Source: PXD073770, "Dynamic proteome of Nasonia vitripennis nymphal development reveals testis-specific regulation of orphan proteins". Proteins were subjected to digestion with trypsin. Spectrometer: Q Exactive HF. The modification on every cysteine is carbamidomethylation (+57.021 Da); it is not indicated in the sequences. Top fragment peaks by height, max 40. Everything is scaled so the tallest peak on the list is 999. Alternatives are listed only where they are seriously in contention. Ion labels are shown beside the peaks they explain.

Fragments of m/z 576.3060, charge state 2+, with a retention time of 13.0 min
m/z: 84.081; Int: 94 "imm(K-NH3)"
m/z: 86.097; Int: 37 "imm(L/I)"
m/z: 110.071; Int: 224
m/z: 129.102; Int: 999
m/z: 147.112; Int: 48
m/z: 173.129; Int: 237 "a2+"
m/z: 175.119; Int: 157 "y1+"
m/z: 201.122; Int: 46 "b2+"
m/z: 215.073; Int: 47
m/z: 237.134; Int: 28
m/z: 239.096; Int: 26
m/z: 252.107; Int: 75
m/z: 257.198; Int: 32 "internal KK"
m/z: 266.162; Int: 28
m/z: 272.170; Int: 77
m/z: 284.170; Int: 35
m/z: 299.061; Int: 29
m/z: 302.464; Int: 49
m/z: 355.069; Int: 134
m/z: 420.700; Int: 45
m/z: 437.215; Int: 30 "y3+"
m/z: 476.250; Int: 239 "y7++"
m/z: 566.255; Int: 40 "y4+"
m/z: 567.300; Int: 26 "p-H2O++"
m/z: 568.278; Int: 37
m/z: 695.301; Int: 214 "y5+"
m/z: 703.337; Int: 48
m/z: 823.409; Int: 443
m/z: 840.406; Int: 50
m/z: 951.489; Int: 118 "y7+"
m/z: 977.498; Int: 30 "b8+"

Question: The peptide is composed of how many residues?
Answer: 9 amino acid residues.

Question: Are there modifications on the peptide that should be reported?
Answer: No modifications to list.

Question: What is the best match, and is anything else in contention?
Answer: SLKKEEFDR (confidence 99%)

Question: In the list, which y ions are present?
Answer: y1, y3, y4, y5 and y7.